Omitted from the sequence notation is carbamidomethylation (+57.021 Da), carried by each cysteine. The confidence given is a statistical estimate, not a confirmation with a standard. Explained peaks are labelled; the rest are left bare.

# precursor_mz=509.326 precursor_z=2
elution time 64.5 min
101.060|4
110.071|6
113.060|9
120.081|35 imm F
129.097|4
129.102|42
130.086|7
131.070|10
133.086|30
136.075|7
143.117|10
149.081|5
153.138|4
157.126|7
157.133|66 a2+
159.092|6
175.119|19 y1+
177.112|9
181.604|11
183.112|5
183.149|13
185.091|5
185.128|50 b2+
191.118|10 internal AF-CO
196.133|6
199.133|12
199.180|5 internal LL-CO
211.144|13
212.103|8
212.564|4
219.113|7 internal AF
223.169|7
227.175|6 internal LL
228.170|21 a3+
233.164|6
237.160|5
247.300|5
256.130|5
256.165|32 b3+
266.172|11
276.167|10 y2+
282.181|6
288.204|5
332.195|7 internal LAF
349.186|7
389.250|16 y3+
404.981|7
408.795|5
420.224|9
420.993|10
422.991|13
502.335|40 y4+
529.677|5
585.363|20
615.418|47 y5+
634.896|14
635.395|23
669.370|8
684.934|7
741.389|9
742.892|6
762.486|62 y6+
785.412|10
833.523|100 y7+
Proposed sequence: ALAFLLLTR [99%]
Modifications: none
Calculated monoisotopic mass: 1016.6383 Da
Matched intensity: 55%
Bond coverage: 7 of 8
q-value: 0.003
Measured neutral mass: 1016.637 Da
Specificity: one end was not made by the enzyme
Order taken from the database: A1-L2

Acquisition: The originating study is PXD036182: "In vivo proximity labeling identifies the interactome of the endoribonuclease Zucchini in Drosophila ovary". organism=Drosophila melanogaster. The sample: material: ovary; extract: streptavidin-enriched biotinylated peptides. Enzymatic digestion was performed using trypsin. Instrument: Orbitrap Eclipse, HCD.